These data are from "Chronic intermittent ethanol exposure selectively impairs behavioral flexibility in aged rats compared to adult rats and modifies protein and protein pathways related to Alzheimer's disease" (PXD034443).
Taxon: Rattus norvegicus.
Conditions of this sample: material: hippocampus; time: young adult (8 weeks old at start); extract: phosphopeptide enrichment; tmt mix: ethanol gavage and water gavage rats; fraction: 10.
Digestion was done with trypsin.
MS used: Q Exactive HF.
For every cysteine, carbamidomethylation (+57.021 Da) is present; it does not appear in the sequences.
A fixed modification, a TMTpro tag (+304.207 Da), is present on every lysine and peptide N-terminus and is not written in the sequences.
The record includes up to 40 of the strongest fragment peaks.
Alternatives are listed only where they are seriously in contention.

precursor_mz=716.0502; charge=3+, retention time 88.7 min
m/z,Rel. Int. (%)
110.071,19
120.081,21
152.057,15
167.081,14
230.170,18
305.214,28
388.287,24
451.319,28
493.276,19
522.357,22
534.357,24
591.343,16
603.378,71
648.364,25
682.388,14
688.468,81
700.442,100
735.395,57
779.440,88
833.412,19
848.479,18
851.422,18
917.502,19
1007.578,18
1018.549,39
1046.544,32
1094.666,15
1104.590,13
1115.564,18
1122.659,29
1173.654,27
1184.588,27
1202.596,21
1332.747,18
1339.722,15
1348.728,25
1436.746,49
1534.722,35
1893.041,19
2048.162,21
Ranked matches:
* RLGS[+79.9663]PPVEFPCAK	99%
Theoretical neutral mass: 2145.1303 Da
Backbone bonds with an ion: 5 of 12
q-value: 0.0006
Source protein: ubiquitinyl hydrolase 1 (Usp38, D3Z8K5)
Position in protein: 677-689
Measured neutral mass: 2145.129 Da
Residues the ladder does not order: R1-S4, P5-F9
Fragment assignments: y1 at 451.319; y2 at 522.357; y3 at 682.388; y4 at 779.440; y9 at 1348.728; b4-H3PO4 at 700.442; b8-H3PO4 at 1122.659; immonium F at 120.081; whole tag at 305.214